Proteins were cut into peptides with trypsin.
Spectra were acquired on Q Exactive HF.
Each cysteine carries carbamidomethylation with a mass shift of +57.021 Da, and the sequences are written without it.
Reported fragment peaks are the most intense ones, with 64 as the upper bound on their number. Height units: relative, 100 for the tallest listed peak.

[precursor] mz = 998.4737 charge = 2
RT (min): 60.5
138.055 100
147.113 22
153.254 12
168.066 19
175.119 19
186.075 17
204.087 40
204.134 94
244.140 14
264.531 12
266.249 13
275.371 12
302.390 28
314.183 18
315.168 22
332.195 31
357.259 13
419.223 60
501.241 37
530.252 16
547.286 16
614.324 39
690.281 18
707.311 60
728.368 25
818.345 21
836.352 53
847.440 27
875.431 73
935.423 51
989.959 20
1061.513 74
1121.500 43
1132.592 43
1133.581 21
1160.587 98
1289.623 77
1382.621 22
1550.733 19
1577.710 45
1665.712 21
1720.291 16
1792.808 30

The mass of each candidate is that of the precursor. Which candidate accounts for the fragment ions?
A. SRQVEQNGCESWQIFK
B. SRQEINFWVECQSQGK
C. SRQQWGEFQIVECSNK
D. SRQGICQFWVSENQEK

B, peptide SRQEINFWVECQSQGK. The counts of b and y ions that match are 3 for A, 20 for B, 2 for C and 2 for D.

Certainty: 99%
Annotation:
y1 147.11
y2 204.13
y3 332.20
y4 419.22
y5 547.29
y6 707.31
y7 836.35
y8 935.42
y9 1121.50
y11 1382.62
b2 244.14
b4 501.24
b5 614.32
b6 728.37
b7 875.43
b8 1061.51
b9 1160.59
b10 1289.62
b12 1577.71
b14 1792.81
y3-H2O 314.18
y3-NH3 315.17
y5-NH3 530.25
y6-NH3 690.28
y7-H2O 818.35
a7 847.44
a9 1132.59
p-NH3^2 989.96